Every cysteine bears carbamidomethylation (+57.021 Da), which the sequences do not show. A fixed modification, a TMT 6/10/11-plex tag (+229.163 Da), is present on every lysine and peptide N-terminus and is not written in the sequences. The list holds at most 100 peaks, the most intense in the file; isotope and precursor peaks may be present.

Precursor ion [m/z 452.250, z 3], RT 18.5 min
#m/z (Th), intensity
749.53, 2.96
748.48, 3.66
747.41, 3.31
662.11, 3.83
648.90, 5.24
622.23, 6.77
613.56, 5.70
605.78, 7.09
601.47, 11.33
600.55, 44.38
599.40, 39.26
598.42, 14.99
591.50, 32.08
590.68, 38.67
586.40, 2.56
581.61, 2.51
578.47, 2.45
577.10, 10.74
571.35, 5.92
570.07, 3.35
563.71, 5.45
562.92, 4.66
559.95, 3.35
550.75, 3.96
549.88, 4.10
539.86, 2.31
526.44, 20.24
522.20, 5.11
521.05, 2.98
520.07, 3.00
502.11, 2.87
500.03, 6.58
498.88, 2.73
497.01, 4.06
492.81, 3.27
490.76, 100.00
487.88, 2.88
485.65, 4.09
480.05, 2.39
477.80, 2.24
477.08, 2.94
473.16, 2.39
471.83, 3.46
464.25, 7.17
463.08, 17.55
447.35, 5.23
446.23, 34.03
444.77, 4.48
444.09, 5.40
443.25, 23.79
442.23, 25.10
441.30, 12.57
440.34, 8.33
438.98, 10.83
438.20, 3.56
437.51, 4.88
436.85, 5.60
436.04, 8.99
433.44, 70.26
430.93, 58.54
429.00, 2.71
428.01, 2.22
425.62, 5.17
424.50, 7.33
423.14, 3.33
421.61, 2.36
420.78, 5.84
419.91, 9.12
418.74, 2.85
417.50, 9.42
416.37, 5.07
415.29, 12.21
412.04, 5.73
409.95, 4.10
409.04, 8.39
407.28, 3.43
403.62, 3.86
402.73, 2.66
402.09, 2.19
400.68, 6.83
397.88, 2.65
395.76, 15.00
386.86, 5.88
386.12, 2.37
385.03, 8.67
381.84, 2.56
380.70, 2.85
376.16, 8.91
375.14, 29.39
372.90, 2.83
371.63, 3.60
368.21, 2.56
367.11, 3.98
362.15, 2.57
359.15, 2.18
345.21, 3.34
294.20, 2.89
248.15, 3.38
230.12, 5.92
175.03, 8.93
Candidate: KYDDAER
Confidence: 0.95
Bond coverage: 5 of 6; Taxon: Mus musculus; Neutral mass: 1353.728 Da; Cleavage: one end was not made by the enzyme; Residues the ladder does not order: Y2-D3
Marked peaks: y1 = 175.03, y3 = 375.14, y3 M+1 = 376.16, y6++ = 385.03, b3++ = 433.44, prec-H2O+++ = 446.23, b4++ = 490.76, b5++ = 526.44, b6++ = 590.68

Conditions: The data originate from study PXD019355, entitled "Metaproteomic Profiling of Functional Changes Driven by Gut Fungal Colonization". Material from Mus musculus was analysed. Sample conditions: material: jejunal tissue. Enzymatic digestion was performed using trypsin. The instrument was Orbitrap Fusion Lumos, and the fragmentation method was CID. Fragment tolerance: 0.5 m/z.